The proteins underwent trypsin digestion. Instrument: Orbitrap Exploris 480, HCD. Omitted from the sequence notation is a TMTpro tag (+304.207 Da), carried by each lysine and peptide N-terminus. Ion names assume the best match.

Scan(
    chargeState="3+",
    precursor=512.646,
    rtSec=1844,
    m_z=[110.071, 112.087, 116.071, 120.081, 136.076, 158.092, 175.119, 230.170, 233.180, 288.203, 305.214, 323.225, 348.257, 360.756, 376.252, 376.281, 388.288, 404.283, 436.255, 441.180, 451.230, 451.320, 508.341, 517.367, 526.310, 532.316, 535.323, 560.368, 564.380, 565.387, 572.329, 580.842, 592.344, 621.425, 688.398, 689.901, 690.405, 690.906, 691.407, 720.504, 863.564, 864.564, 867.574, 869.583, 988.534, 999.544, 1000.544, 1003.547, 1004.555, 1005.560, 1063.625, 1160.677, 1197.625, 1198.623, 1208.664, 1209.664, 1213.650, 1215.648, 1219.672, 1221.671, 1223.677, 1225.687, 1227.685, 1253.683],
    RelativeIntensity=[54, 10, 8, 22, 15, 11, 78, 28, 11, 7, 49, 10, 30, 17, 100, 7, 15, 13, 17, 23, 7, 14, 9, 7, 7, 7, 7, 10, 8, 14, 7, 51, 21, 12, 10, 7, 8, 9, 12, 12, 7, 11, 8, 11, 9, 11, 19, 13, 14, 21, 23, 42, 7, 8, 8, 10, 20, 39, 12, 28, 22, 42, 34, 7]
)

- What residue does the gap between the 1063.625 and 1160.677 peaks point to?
  The spacing of 97.052 matches proline (P), whose residue mass is 97.053.

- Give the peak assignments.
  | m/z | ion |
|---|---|
| 376.252 | b1 |
| 175.119 | y1 |
| 580.842 | y7++ |
| 305.214 | cleaved tag |
| 1160.677 | y7 |
| 348.257 | a1 |
| 441.180 | internal PPMD |
| 1063.625 | y6 |
| 360.756 | y3++ |
| 720.504 | y3 |
| 158.092 | y1-NH3 |
| 112.087 | Imm-R-NH3 |
| 288.203 | y2 |
| 532.316 | y6++ |
| 572.329 | y7-NH3++ |

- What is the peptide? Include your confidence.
  APPMDKLR
Certainty: 99%
Lower-ranked matches: -

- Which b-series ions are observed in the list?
  b1.